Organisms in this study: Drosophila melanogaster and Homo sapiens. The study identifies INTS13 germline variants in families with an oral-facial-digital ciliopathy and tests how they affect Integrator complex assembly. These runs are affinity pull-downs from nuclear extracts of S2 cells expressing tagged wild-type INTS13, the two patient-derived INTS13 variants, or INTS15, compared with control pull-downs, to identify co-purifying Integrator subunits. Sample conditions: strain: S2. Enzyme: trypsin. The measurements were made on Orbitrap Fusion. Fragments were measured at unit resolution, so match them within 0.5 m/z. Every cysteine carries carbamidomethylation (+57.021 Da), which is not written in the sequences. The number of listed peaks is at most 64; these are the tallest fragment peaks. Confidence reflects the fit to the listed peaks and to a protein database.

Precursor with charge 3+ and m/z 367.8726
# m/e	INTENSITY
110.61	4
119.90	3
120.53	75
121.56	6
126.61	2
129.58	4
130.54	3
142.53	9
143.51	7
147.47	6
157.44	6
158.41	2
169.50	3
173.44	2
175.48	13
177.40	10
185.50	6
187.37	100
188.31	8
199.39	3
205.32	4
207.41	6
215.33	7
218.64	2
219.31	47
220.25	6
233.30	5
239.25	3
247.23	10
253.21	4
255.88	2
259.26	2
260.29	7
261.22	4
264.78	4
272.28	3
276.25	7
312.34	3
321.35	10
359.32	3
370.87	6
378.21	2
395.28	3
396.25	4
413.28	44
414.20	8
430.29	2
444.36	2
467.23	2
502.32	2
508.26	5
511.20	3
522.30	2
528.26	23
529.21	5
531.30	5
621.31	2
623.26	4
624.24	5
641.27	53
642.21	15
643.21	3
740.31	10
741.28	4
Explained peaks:
y2+ +TR 276.25
y3+ +H 413.28
y4+ +D 528.26
y5+ +L 641.27
y5++ 321.35
y6+ +V 740.31
b2+ +TI 215.33
y3-H2O+ 395.28
a2+ 187.37
F immonium 120.53
y3+ isotope 414.20
y4+ isotope 529.21
y5+ isotope 642.21
y6+ isotope 741.28
Top candidate: TIFVLDHTR
P(correct): 99%
PTMs: none
Chemical formula: C50H80N14O14
Theoretical neutral mass: 1100.5978 Da
Precursor error: -1.7 ppm
Cleavages seen: 6 of 8
Protein: Protein asunder (Asun, Q9VEX5)
Location: 8-16
Organism: Drosophila melanogaster
Observed mass: 1100.596 Da